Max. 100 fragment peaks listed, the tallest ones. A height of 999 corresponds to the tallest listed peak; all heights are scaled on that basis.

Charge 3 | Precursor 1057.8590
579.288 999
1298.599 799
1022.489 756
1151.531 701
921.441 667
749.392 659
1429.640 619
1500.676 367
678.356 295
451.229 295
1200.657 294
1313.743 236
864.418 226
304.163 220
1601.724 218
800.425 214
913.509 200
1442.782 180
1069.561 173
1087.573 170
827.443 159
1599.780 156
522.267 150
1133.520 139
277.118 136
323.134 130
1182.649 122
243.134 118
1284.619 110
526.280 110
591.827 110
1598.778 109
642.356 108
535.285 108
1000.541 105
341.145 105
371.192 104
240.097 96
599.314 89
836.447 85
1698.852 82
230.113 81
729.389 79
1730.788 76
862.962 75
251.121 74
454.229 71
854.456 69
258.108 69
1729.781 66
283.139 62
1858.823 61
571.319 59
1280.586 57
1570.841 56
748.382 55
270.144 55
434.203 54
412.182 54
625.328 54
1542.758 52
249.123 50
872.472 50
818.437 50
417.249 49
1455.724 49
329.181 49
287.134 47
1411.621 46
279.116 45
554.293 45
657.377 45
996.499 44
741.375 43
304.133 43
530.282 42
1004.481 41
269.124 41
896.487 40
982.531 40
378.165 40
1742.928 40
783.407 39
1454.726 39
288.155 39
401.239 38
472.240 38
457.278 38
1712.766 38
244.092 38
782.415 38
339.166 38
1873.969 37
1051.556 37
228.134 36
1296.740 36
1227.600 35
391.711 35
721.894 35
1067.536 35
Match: KNTLNASALSSILEQTAMFETGDAVGAFER, probability 99%
Modified residues: none | Elemental formula: C136H219N37O48S | Calculated monoisotopic mass: 3170.5554 Da | Mass error: -0.1 ppm | Intensity explained: 86% | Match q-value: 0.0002 | Protein match: Methyl-coenzyme M reductase II subunit beta (mrtB, P21111) | Protein positions: 206-235 | Measured neutral mass: 3170.555 Da | Residues the ladder does not order: K1-L4, E29-R30
What each peak is:
mz,ion
304.163,y2+
451.229,y3+
522.267,y4+
579.288,y5+
678.356,y6+
749.392,y7+
864.418,y8+
921.441,y9+
1022.489,y10+
1151.531,y11+
1298.599,y12+
1429.640,y13+
1500.676,y14+
1601.724,y15+
1729.781,y16+
1858.823,y17+
457.278,b4+
571.319,b5+
642.356,b6+
729.389,b7+
800.425,b8+
913.509,b9+
1000.541,b10+
1087.573,b11+
1200.657,b12+
1313.743,b13+
657.377,b13++
1442.782,b14+
721.894,b14++
1570.841,b15+
836.447,b16++
1742.928,b17+
1873.969,b18+
287.134,y2-NH3+
434.203,y3-NH3+
1004.481,y10-H2O+
1133.520,y11-H2O+
1280.586,y12-H2O+
1411.621,y13-H2O+
1712.766,y16-NH3+
554.293,b5-NH3+
625.328,b6-NH3+
782.415,b8-H2O+
391.711,b8-H2O++
896.487,b9-NH3+
982.531,b10-H2O+
1069.561,b11-H2O+
535.285,b11-H2O++
1182.649,b12-H2O+
591.827,b12-H2O++
827.443,b16-H2O++
862.962,b17-H2O++
228.134,internal-LN
230.113,internal-QT
240.097,internal-EQ-H2O
243.134,internal-LE
244.092,internal-GDA
249.123,internal-FE-CO
251.121,internal-MF-CO
258.108,internal-EQ
270.144,internal-LSS-H2O
277.118,internal-FE
279.116,internal-MF
288.155,internal-LSS
304.133,internal-TAM
329.181,internal-NTL
371.192,internal-LEQ
378.165,internal-FET
401.239,internal-LSSI
472.240,internal-LEQT
1730.788,y16+ 13C

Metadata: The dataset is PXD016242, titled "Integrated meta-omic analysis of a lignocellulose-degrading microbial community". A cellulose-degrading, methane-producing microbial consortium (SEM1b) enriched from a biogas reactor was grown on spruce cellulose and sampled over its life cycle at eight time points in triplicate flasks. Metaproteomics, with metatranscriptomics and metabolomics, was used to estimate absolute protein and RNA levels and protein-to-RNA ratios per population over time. The sample: organism: SEM1b microbial consortium (Ruminiclostridium thermocellum, Coprothermobacter proteolyticus, Methanothermobacter thermautotrophicus and others); material: cells from culture; medium: spruce cellulose medium; time: 18 h. Digested with trypsin. Spectra were recorded on Q Exactive using HCD fragmentation.